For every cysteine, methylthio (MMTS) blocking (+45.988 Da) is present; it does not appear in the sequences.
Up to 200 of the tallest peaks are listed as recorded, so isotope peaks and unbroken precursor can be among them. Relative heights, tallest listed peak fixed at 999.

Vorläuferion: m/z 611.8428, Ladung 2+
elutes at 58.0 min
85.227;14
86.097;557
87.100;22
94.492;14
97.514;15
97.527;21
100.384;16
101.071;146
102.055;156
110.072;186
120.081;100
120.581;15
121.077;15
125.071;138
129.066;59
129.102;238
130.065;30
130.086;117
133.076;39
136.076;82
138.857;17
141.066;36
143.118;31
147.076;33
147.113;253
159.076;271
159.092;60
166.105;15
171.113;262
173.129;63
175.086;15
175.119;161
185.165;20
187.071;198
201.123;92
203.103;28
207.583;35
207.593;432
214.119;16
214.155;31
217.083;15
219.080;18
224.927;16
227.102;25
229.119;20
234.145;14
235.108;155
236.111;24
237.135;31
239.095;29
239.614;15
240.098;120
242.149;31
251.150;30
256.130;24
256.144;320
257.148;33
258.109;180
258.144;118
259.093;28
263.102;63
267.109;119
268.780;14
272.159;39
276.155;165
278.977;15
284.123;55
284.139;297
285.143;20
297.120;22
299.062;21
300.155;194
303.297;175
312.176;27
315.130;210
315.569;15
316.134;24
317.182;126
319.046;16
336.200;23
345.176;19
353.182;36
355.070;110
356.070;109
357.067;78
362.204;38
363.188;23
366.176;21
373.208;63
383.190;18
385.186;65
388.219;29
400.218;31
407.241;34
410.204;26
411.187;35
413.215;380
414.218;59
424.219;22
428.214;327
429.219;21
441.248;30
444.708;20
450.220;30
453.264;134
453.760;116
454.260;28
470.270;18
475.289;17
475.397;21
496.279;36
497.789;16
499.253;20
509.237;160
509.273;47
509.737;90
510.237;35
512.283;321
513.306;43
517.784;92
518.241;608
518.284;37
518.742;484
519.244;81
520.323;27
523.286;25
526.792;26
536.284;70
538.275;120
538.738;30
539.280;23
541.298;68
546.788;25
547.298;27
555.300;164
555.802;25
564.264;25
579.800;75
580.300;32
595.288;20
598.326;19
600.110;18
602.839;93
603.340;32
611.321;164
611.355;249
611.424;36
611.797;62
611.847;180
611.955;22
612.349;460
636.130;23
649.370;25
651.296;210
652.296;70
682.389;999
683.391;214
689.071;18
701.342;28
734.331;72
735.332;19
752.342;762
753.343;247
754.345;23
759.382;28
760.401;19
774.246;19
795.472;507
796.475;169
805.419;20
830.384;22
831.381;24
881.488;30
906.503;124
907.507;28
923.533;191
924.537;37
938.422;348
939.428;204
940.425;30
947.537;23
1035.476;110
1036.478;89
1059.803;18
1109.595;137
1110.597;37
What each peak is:
  682.389 y6
  86.097 imm(L/I)
  795.472 y7
  413.215 y3
  428.214 b4
  512.283 y4
  159.076 GE-CO internal
  171.113 b2
  147.113 y1
  129.102 y1-H2O
  683.391 y6 isotope
  315.130 GEQ internal
  187.071 GE internal
  300.155 b3
  923.533 y8
  110.072 imm(H)
  611.847 precursor 2+
  258.109 EQ internal
  796.475 y7 isotope
  276.155 y2
  555.300 y10 2+
  102.055 imm(E)
  101.071 imm(Q)
  1109.595 y10
  453.264 y8-H2O 2+
  906.503 y8-NH3
  240.098 EQ-H2O internal
  267.109 HE internal
  258.144 y2-H2O
  130.086 y1-NH3
  602.839 precursor-H2O 2+
  517.784 y9-H2O 2+
  541.298 b5
  414.218 y3 isotope
  513.306 a5
  272.159 a3
  924.537 y8 isotope
  518.284 y9-H2O 2+ isotope
  1110.597 y10 isotope
  411.187 b4-NH3
  407.241 AVVH internal
  603.340 precursor-H2O 2+ isotope
  237.135 VH internal
  242.149 QI internal
  143.118 a2
  214.155 QI-CO internal
  400.218 a4
  907.507 y8-NH3 isotope
  526.792 y9 2+
  410.204 b4-H2O
  546.788 y10-NH3 2+
  523.286 b5-H2O
  555.802 y10 2+ isotope
  316.134 GEQ internal isotope
  336.200 VVH internal
  947.537 b9
  297.120 GEQ-H2O internal
  87.100 imm(L/I) isotope
  429.219 b4 isotope
  366.176 VHE internal
Potential peptides:
1. LGEQIAVVHEK (0.99)
Precursor error: -0.6 ppm
Bond coverage: 9 of 10
Protein's organism: Mus musculus

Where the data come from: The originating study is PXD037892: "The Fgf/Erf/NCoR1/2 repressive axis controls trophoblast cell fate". The sample derives from Mus musculus. Sample details: strain: TSGFP trophoblast stem cell line; material: trophoblast stem cells; genotype: Tbl1x-3xFlag overexpression; treatment: PD0325901; dose: 3 µM; extract: anti-FLAG co-immunoprecipitation of nuclear extract, on-bead digest; method: Q Exactive HF. Protease: trypsin. Fragmentation mode: HCD.